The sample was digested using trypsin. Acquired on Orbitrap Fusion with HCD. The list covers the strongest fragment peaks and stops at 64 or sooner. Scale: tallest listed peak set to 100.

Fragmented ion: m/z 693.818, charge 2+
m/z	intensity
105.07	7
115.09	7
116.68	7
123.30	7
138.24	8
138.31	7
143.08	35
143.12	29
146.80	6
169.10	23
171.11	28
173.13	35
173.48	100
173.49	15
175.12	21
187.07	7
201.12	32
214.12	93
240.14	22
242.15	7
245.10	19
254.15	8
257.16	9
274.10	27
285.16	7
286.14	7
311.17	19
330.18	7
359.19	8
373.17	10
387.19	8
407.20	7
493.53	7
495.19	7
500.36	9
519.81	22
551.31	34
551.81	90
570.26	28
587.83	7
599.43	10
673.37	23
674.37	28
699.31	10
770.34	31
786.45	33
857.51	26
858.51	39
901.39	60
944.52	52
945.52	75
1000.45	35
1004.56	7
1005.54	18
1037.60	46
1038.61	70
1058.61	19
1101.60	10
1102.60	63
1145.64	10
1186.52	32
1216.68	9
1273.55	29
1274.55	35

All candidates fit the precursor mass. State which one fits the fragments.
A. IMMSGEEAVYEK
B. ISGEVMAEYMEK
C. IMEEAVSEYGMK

B; ISGEVMAEYMEK.

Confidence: very high, 99%
Ions assigned: 407.20 is y_3 +MEK | 570.26 is y_4 +Y | 699.31 is y_5 +E | 770.34 is y_6 +A | 901.39 is y_7 +M | 1000.45 is y_8 +V | 1186.52 is y_10 +GE | 1273.55 is y_11 +S | 201.12 is b_2 +IS | 387.19 is b_4 +GE | 240.14 is b_3-H2O | 173.13 is a_2 | 359.19 is a_4 | 274.10 is int. SGE | 286.14 is int. GEV | 373.17 is int. SGEV | 495.19 is int. MAEY | 1274.55 is y_11 iso1
Probably co-isolated: AAAAPM[+15.9949]EEVIVLR (2+), giving 143.08 is b_2 | 175.12 is y_1 | 214.12 is b_3 | 285.16 is b_4 | 500.36 is y_4 | 599.43 is y_5 | 1101.60 is y_9